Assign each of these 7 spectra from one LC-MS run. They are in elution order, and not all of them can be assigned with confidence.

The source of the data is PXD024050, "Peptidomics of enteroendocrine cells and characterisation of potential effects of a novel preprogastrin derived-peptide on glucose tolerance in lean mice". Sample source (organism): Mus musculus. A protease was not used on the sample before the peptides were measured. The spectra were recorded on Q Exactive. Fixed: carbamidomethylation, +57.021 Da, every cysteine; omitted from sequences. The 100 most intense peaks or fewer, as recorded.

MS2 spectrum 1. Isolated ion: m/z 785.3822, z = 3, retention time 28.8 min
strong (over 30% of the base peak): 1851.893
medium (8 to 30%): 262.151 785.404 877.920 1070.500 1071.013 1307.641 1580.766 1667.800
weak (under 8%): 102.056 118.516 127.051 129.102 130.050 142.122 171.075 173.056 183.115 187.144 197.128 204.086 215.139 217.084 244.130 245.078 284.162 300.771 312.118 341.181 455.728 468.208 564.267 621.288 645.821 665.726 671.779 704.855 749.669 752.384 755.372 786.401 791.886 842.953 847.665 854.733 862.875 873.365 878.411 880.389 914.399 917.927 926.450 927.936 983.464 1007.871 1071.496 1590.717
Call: LTSSNPSSATTPPNPSPGQRDSR 0.90
Chemical formula: C95H156N32O38; Intensity explained: 63%
Matched peaks: 187.14 a2, 197.13 b2-H2O, 215.14 b2, 262.15 y2, 284.16 b3-H2O, 645.82 y12-NH3²⁺, 704.86 y13²⁺, 755.37 y14²⁺, 877.92 y17²⁺, 917.93 y18-NH3²⁺, 926.45 y18²⁺, 983.46 y19²⁺, 1070.50 y21²⁺, 1307.64 y12, 1580.77 y15, 1667.80 y16, 1851.89 y18

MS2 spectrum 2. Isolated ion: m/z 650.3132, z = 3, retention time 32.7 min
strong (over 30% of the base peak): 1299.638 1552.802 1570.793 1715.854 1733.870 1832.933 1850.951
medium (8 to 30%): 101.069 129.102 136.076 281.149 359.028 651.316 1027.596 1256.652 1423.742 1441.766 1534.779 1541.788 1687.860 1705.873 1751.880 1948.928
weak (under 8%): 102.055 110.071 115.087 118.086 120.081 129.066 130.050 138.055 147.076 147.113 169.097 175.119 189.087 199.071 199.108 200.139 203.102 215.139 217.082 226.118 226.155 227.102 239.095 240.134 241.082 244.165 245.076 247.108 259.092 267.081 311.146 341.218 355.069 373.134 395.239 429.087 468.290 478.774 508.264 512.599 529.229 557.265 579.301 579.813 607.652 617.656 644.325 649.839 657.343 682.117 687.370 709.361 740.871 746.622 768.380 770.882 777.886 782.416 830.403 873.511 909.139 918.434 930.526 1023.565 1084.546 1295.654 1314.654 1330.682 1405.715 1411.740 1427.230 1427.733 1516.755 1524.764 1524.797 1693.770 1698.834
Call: QSYLGTERPSSVSSVHSE-[Amidated] 0.65
Matched peaks: 101.07 a1, 102.06 imm E, 110.07 imm H, 129.07 y1-H2O, 136.08 imm Y, 147.08 y1, 199.07 b2-NH3, 557.27 y5, 644.33 prec-H2O³⁺, 830.40 y8, 918.43 b8-NH3, 1299.64 y12, 1552.80 y15-H2O, 1570.79 y15, 1698.83 b16-NH3, 1715.85 b16, 1733.87 y16

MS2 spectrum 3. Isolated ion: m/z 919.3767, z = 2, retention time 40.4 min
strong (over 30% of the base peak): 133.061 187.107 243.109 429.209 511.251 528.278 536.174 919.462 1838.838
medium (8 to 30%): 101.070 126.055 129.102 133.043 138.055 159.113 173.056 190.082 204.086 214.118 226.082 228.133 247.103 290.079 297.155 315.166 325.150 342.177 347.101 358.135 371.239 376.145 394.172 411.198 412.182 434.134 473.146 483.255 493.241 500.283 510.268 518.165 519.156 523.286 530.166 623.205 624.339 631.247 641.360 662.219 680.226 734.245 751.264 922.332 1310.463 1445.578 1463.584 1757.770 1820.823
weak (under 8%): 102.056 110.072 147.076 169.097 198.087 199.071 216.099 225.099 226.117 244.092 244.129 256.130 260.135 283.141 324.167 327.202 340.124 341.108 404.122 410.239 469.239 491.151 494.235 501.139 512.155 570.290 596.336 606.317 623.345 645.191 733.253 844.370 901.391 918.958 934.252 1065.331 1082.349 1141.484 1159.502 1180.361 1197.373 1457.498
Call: SVQNVIDCGNAGSCEGGN 0.99
Chemical formula: C69H112N24O31S2; Intensity explained: 65%
Matched peaks: 101.07 imm Q, 102.06 imm E, 133.04 imm C(cam), 133.06 y1, 159.11 a2, 169.10 b2-H2O, 173.06 y2-NH3, 187.11 b2, 190.08 y2, 198.09 AGS-H2O internal, 214.12 NV internal, 216.10 AGS internal, 226.08 EGG-H2O internal, 228.13 VQ internal, 243.11 QN internal, 244.09 EGG internal, 247.10 y3, 290.08 CE internal, 297.16 b3-H2O, 315.17 b3, 327.20 NVI internal, 342.18 VQN internal, 347.10 CEG internal, 358.14 y4-H2O, 376.15 y4, 404.12 CEGG internal, 411.20 b4-H2O, 412.18 b4-NH3, 429.21 b4, 434.13 GSCE internal, 500.28 a5, 510.27 b5-H2O, 511.25 b5-NH3, 518.17 y5-H2O, 528.28 b5, 536.17 y5, 623.21 y6, 623.35 b6-H2O, 624.34 b6-NH3, 641.36 b6, 662.22 y7-H2O, 680.23 y7, 733.25 y8-H2O, 734.25 y8-NH3, 751.26 y8, 922.33 y10, 1065.33 y11-NH3, 1082.35 y11, 1141.48 b11-NH3, 1180.36 y12-NH3, 1310.46 y13, 1445.58 b14-NH3

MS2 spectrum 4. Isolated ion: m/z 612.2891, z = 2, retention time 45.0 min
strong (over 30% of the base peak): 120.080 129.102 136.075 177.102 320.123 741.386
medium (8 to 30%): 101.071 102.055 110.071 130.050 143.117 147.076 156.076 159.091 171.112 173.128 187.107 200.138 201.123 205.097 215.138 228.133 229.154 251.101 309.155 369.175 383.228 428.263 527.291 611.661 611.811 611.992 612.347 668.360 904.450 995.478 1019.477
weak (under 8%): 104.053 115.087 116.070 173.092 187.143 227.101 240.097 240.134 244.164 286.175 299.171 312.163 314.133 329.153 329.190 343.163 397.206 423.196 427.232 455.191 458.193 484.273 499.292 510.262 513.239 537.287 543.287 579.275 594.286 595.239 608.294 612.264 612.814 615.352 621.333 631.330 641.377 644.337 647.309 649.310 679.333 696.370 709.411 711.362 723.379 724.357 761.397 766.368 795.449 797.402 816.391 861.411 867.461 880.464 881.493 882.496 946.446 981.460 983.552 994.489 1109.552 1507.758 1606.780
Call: GFDYPTDVGPR 0.99
Chemical formula: C55H78N14O18; Intensity explained: 35%
Matched peaks: 120.08 imm F, 136.08 imm Y, 177.10 a2, 205.10 b2, 312.16 y3-NH3, 314.13 PTD internal, 320.12 b3, 329.19 y3, 369.18 DVGP internal, 428.26 y4, 543.29 y5, 644.34 y6, 723.38 y7-H2O, 724.36 y7-NH3, 741.39 y7, 904.45 y8, 1019.48 y9

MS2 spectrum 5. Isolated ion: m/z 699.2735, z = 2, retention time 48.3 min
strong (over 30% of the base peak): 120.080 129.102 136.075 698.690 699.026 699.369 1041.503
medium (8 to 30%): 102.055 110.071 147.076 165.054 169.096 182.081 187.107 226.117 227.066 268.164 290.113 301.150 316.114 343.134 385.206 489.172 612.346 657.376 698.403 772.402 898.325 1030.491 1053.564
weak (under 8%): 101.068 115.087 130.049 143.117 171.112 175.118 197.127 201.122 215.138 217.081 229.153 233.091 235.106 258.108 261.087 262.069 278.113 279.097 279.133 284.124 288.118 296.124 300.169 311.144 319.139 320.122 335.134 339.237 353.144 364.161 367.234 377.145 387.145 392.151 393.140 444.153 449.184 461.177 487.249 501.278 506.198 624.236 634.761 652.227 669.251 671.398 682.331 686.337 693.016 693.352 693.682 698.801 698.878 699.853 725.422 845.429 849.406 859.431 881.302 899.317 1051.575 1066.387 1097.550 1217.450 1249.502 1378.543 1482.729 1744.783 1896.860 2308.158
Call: YGGGGNYNDFGNY 0.99
Chemical formula: C62H76N16O22; Intensity explained: 25%
Matched peaks: 120.08 imm F, 136.08 imm Y, 182.08 y1, 278.11 b3, 279.10 y2-NH3, 296.12 y2, 319.14 FGN internal, 320.12 DFG internal, 335.13 b4, 353.14 y3, 364.16 a5, 377.15 NDF internal, 392.15 b5, 393.14 YND internal, 489.17 b6-NH3, 506.20 b6, 652.23 b7-NH3, 881.30 b9-NH3, 898.33 b9, 1217.45 y12-NH3

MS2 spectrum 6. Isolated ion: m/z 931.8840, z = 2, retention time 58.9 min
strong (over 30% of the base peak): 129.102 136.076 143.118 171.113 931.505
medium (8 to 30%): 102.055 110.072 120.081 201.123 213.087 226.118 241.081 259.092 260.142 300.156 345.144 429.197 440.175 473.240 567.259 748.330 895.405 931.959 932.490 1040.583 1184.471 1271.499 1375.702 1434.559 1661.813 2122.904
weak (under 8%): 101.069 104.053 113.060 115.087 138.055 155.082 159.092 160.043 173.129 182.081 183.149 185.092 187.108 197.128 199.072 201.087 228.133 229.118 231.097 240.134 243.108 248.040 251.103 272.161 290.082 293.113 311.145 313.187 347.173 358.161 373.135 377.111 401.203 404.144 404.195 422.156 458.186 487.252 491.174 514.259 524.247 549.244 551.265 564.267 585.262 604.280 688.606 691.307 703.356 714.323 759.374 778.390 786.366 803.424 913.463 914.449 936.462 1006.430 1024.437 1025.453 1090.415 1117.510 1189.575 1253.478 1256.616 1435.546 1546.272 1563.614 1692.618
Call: AVEEYSCEFGSMKYY 0.99
Chemical formula: C83H115N17O28S2; Intensity explained: 41%
Matched peaks: 102.06 imm E, 104.05 imm M, 120.08 imm F, 136.08 imm Y, 143.12 a2, 171.11 b2, 182.08 y1, 272.16 a3, 300.16 b3, 345.14 y2, 347.17 SMK internal, 358.16 VEE internal, 377.11 SCE internal, 401.20 a4, 404.14 EEY-H2O internal, 404.20 GSMK internal, 422.16 EEY internal, 429.20 b4, 473.24 y3, 604.28 y4, 691.31 y5, 748.33 y6, 895.41 y7, 1006.43 y8-H2O, 1024.44 y8, 1184.47 y9, 1253.48 y10-H2O, 1271.50 y10, 1434.56 y11, 1563.61 y12

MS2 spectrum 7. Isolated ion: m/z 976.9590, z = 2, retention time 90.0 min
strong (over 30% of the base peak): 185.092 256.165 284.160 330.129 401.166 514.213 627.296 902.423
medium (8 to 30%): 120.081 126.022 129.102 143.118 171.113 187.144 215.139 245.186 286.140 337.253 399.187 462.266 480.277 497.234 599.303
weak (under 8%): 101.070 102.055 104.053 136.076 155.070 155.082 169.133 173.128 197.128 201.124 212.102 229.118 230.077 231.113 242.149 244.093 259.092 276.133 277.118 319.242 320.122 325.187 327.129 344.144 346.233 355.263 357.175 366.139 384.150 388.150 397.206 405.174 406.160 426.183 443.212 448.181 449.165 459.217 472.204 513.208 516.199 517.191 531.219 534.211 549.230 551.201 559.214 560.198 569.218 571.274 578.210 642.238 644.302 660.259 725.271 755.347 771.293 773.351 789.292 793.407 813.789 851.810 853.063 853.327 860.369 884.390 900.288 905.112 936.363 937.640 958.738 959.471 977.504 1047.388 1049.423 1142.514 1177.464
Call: [Acetyl]-AAVDDLQFEEFGDGATLL 0.99
Chemical formula: C87H129N19O32; Intensity explained: 69%
Matched peaks: 101.07 imm Q, 102.06 imm E, 120.08 imm F, 143.12 AV-CO internal, 171.11 AV internal, 185.09 b2, 187.14 TL-CO internal, 197.13 TL-H2O internal, 201.12 DL-CO internal, 215.14 TL internal, 229.12 DL internal, 230.08 GDG internal, 242.15 LQ internal, 244.09 DGA internal, 245.19 y2, 256.17 a3, 259.09 EE internal, 276.13 QF internal, 277.12 FE internal, 284.16 b3, 286.14 AVD internal, 320.12 FGD internal, 330.13 VDD internal, 344.14 DDL internal, 346.23 y3, 357.18 DLQ internal, 388.15 FEE-H2O internal, 399.19 b4, 401.17 AVDD internal, 405.17 QFE internal, 406.16 FEE internal, 443.21 VDDL internal, 449.17 EFGD internal, 472.20 DDLQ internal, 514.21 b5, 599.30 a6, 627.30 b6, 793.41 y8, 902.42 b8